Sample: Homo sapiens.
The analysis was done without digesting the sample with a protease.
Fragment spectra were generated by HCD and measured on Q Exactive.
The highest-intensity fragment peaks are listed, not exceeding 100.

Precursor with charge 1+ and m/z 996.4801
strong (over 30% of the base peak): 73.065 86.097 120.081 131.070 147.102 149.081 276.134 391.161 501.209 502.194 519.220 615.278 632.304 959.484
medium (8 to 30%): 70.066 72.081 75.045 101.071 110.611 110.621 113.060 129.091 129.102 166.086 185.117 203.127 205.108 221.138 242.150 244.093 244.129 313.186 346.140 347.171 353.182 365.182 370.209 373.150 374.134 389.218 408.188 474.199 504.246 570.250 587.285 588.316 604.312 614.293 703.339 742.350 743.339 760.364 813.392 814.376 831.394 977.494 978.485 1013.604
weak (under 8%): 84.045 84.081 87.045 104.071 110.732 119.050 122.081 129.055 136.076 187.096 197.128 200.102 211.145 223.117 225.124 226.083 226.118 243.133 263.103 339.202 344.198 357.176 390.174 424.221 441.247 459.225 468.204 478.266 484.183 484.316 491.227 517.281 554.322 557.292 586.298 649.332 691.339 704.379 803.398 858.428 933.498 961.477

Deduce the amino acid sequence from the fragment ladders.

For the precursor at m/z 996.4801 in charge state 1+, the neutral mass is 995.473 Da.

y ions read from the C-terminal end; the starting point is water plus a proton (19.018):
y1 166.086: +147.068 = F
y3 365.182: +199.096 = a gap that fits A + Q (order open)
y4 478.266: +113.084 = L/I
Last y ion to MH+: 518.21 = a gap, left open

b ions: N-terminus first, starting mass one proton (1.007):
b2 244.093: +243.086 = a gap that fits D + Q, or E + N, or G + W (order open)
b3 391.161: +147.068 = F
b4 519.220: +128.059 = Q
b5 632.304: +113.084 = L/I
b6 760.364: +128.060 = Q
b7 831.394: +71.030 = A
Step from the last b ion to MH+ less water: 147.08 = F

Putting the steps together: <gap 243.086>FQLQAF. This is not a full sequence. Any L could be I.

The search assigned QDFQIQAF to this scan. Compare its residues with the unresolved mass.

243.086 Da is QD, whose residues add up to 243.086.
Its calculated mass is 995.471 Da, and the precursor gives 995.473.

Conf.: 99%
Matched peaks: 166.086 (y1); 365.182 (y3); 478.266 (y4); 244.093 (b2); 391.161 (b3); 519.220 (b4); 632.304 (b5); 760.364 (b6); 831.394 (b7); 347.171 (y3-18); 501.209 (b4-18); 502.194 (b4-17); 614.293 (b5-18); 615.278 (b5-17); 742.350 (b6-18); 743.339 (b6-17); 813.392 (b7-18); 814.376 (b7-17); 101.071 (a1); 491.227 (a4); 604.312 (a5); 313.186 (int IQA); 370.209 (int QIQ); 389.218 (int FQI); 441.247 (int QIQA); 504.246 (int DFQI); 517.281 (int FQIQ); 84.045 (immonium Q-17); 86.097 (immonium L/I); 120.081 (immonium F)